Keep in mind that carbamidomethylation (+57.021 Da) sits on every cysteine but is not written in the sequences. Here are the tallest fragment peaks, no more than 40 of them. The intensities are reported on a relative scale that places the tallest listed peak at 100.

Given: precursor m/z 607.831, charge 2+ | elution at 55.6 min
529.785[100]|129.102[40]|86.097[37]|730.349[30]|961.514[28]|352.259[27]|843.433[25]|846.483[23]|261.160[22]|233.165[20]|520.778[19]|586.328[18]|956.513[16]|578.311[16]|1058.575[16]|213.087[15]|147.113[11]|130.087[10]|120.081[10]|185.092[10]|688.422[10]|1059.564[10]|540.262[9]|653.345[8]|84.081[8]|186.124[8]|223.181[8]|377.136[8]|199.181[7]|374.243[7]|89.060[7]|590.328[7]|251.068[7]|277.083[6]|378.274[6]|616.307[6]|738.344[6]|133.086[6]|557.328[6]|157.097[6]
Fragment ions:
529.785 y9^2
129.102 a1
86.097 imm(L/I)
961.514 y8
846.483 y7
520.778 y9-18^2
1058.575 y9
213.087 int. PD
147.113 y1
130.087 y1-17
185.092 int. PD-28
688.422 y5
84.081 imm(K-17)
157.097 b1
Matches:
* [Carbamyl]-LPDGTWNLKK 99%
Share of listed intensity explained: 52%
Bonds covered: 5 of 9
Observed mass: 1213.647 Da

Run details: This sample is of Homo sapiens origin. Sample details: strain: U2OS; extract: His10-SUMO-2 conjugate purification (denaturing). Enzyme: trypsin. The fragments were produced by HCD.